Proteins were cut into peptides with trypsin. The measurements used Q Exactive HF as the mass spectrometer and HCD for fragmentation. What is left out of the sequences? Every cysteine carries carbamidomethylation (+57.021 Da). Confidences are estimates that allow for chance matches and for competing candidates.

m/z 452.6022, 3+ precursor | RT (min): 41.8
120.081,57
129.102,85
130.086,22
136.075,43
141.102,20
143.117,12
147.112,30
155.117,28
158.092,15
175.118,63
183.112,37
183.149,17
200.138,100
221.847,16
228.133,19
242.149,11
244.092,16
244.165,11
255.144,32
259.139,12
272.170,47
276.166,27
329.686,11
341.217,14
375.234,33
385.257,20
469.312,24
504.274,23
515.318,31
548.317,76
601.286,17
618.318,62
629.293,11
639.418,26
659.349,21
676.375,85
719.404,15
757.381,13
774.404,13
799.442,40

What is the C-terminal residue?
Arginine [R].

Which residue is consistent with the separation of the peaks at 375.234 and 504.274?
A difference of 129.040 is observed; it matches glutamate (E), residue mass 129.043.

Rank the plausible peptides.
KQLVIGVNEVTR 0.99

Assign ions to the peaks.
175.118 [y1], 618.318 [y5], 120.081 [b2-18^2+], 375.234 [y3], 276.166 [y2], 639.418 [b6], 469.312 [b4], 504.274 [y4], 601.286 [y5-17], 158.092 [y1-17], 341.217 [int(QLV)], 757.381 [y7-17], 774.404 [y7], 259.139 [y2-17]